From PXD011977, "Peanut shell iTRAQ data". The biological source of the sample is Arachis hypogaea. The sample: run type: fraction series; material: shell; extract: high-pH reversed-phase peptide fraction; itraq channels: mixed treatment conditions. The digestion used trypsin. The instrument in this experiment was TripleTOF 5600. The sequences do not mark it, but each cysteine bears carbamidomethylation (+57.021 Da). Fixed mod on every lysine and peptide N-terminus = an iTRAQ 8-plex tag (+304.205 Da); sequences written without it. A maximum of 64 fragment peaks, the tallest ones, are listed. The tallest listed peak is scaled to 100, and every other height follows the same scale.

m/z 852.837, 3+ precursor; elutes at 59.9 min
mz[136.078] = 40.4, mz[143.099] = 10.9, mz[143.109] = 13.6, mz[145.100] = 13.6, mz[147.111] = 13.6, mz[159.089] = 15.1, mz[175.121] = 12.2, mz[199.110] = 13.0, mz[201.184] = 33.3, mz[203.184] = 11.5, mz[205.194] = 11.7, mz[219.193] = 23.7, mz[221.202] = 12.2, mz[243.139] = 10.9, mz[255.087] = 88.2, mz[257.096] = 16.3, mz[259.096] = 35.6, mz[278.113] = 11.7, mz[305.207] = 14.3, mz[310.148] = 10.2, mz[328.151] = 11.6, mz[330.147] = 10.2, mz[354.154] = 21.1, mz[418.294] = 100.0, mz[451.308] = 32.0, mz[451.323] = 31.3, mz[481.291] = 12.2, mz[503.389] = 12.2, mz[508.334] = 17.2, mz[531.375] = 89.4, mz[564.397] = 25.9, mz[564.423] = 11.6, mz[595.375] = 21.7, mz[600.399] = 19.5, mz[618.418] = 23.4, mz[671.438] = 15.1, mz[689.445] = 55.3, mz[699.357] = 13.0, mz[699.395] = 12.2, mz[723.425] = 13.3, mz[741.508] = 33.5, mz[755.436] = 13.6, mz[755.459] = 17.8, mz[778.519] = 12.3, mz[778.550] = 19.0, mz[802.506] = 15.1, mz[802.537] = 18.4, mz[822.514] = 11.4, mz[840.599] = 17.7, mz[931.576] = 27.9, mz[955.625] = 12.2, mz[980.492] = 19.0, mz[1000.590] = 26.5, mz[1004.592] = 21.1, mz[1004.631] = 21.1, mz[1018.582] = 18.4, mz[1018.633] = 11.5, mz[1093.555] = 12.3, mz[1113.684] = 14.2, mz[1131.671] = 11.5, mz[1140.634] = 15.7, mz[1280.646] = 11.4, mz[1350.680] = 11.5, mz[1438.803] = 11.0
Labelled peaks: y1 at 451.32, y2 at 564.40, y4 at 778.52, y6 at 1004.63, b1 at 418.29, b2 at 531.38, b3 at 618.42, b4 at 689.45, b5 at 802.54, b6 at 931.58, b8 at 1131.67, b11 at 1438.80, b3-18 at 600.40, b4-18 at 671.44, b7-18 at 1000.59, b8-18 at 1113.68, a2 at 503.39, internal-YN at 278.11, internal-PET at 328.15, immonium Y at 136.08
ID: LLSALESISGYNPETLLK
Est. probability: 99%
Share of listed intensity explained: 42%
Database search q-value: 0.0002
Neutral mass: 2555.489 Da
Order not fixed by the main ion series: S7-I8, S9-Y11, P13-E14, T15-L16